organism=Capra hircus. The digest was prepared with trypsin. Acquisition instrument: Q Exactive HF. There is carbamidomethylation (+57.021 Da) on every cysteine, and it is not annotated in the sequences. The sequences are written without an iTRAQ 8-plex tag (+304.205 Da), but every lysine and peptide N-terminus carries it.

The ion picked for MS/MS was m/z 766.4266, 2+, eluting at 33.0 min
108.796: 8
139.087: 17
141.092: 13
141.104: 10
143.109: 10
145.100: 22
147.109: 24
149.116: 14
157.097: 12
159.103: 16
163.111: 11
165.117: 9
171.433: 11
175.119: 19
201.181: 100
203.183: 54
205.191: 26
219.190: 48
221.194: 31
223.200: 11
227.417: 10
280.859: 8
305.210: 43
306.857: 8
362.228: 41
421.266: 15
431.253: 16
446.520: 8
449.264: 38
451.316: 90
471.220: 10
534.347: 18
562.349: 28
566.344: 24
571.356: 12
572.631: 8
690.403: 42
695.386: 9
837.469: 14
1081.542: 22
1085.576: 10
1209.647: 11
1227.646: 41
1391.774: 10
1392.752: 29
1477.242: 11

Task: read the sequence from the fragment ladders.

The precursor sits at m/z 766.4266 with charge 2+, so the neutral mass is 1530.839 Da.

Start at 19.018 (water plus a proton) and follow the y series from the C-terminus:
y1 451.316: +432.298 = K(+304.21)
y2 566.344: +115.028 = D
y3 695.386: +129.042 = E
Remaining mass between the last y ion and MH+: 836.46 = a gap of unknown composition

b series | from N-terminus | start H+ (1.007):
b1 362.228: +361.221 = G with the terminal +304.21
b2 449.264: +87.036 = S
b3 562.349: +113.085 = L/I
b4 690.403: +128.054 = Q
b5 837.469: +147.066 = F
b7 1081.542: +244.073 = tentatively D + E, or M(+15.99) + P, order unknown
Gap between the last b ion and the whole peptide (MH+, less water): 432.29 = K(+304.21)

It matches GSLQFEDK, which is 1530.850 Da by calculation. Telling L from I takes more than these masses.

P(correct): 99%
Annotated peaks: 451.316 (y1); 305.210 (cleaved tag); 690.403 (b4); 362.228 (b1); 449.264 (b2); 562.349 (b3); 566.344 (y2); 1081.542 (b7); 534.347 (a3); 431.253 (b2-H2O); 421.266 (a2); 837.469 (b5); 695.386 (y3)